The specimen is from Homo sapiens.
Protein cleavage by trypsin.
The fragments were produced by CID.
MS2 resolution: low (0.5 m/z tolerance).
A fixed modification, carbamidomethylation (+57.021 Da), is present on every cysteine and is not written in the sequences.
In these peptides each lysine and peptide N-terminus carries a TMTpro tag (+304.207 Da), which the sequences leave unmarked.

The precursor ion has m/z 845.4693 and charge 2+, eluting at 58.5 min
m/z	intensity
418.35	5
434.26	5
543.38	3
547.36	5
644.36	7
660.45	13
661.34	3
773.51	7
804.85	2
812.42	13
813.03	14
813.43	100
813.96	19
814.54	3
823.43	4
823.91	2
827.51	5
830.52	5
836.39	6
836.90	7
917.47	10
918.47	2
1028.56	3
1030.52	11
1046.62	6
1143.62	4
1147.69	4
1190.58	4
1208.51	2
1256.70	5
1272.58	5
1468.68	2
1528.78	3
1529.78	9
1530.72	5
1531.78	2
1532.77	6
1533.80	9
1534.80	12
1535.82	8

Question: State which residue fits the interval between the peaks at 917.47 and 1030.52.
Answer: Gap 113.05: leucine or isoleucine (L/I), residue mass 113.08.

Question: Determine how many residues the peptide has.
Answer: Number of residues: 13.

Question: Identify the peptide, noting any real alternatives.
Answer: ELILGSETPSSPR [99%]

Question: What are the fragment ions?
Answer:
mz,ion
434.26,b1
543.38,y5
547.36,b2
644.36,y6
660.45,b3
661.34,b3 M+1
773.51,b4
812.42,b5-H2O
813.43,b5-NH3
830.52,b5
836.39,p-H2O 2+
917.47,y9
918.47,y9 M+1
1028.56,b7-H2O
1030.52,y10
1046.62,b7
1143.62,y11
1147.69,b8
1256.70,y12

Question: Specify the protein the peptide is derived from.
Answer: Adrenocortical dysplasia protein homolog (ACD, Q96AP0), residues 15 to 27.